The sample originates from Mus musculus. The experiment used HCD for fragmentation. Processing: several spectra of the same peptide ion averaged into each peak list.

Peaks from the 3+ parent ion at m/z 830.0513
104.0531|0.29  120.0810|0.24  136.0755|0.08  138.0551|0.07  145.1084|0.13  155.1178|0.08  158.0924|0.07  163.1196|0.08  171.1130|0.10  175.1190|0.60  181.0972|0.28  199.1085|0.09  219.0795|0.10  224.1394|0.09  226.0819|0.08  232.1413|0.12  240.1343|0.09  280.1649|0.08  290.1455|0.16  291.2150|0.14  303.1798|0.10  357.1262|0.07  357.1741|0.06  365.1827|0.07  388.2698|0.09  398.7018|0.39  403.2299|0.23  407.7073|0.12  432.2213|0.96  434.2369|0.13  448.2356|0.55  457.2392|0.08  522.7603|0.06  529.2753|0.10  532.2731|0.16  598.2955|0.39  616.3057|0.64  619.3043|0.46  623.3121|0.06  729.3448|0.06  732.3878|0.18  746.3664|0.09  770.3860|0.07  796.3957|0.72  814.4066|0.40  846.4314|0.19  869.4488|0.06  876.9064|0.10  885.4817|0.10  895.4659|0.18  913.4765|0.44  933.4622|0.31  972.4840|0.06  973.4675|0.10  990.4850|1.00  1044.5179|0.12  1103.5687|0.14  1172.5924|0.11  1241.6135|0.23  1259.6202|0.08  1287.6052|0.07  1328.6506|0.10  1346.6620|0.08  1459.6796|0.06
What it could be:
1. (+144.10)-SAEPSPTVMSSS(+79.97)LGSNLSELDR | 65%
2. (+144.10)-SAEPSPTVMSS(+79.97)SLGSNLSELDR | 30%
3. (+144.10)-SAEPSPTVMS(+79.97)SSLGSNLSELDR | 5%
The doubt is over which residue is modified.
Fragment assignments under the best match: y1 175.1190 | y2 290.1455 | y3 403.2299 | y4 532.2731 | y5 619.3043 | y6 732.3878 | y7 846.4314 | y8 933.4622 | y9 990.4850 | y10 1103.5687 | b1 232.1413 | b2 303.1798 | b3 432.2213 | b4 529.2753 | b5 616.3057 | b7 814.4066 | b8 913.4765 | b9 1044.5179 | y1-NH3 158.0924 | y9-NH3 973.4675 | y11-H3PO4 1172.5924 | y12-H3PO4 1259.6202 | y13-H3PO4 1346.6620 | b5-H2O 598.2955 | b7-H2O 796.3957 | b8-H2O 895.4659 | b12-H3PO4 1287.6052 | a8 885.4817 | int(LG) 171.1130 | int(PT-H2O) 181.0972 | int(PT) 199.1085 | int(MS) 219.0795 | imm(M) 104.0531 | whole tag 145.1084